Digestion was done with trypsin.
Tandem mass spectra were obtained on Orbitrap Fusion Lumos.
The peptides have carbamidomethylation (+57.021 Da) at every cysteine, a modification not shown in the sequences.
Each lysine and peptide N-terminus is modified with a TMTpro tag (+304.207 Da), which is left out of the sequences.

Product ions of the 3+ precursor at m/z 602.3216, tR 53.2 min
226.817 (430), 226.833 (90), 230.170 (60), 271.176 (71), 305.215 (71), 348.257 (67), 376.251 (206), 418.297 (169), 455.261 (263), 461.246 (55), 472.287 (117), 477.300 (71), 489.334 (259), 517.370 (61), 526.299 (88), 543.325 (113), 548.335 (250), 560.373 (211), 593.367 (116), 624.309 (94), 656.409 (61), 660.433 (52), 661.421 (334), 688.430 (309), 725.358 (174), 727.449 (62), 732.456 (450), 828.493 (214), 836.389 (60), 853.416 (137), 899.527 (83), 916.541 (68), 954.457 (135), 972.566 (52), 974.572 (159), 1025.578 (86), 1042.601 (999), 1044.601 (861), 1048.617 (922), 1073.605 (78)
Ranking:
1) LAAQYTQTYNATR | 0.99
Modified residues: only the fixed ones
Calculated mass: 1803.9440 Da
Precursor error: -0.6 ppm
Bond coverage: 9 of 12
Assigned peaks:
226.817 430 n/a
226.833 90 n/a
230.170 60 n/a
271.176 71 n/a
305.215 71 cleaved tag
348.257 67 n/a
376.251 206 n/a
418.297 169 b1
455.261 263 n/a
461.246 55 y4
472.287 117 n/a
477.300 71 n/a
489.334 259 b2
517.370 61 n/a
526.299 88 n/a
543.325 113 n/a
548.335 250 n/a
560.373 211 b3
593.367 116 n/a
624.309 94 y5
656.409 61 n/a
660.433 52 a4
661.421 334 n/a
688.430 309 b4
725.358 174 y6
727.449 62 n/a
732.456 450 n/a
828.493 214 n/a
836.389 60 y7-NH3
853.416 137 y7
899.527 83 n/a
916.541 68 n/a
954.457 135 y8
972.566 52 n/a
974.572 159 n/a
1025.578 86 n/a
1042.601 999 n/a
1044.601 861 n/a
1048.617 922 n/a
1073.605 78 n/a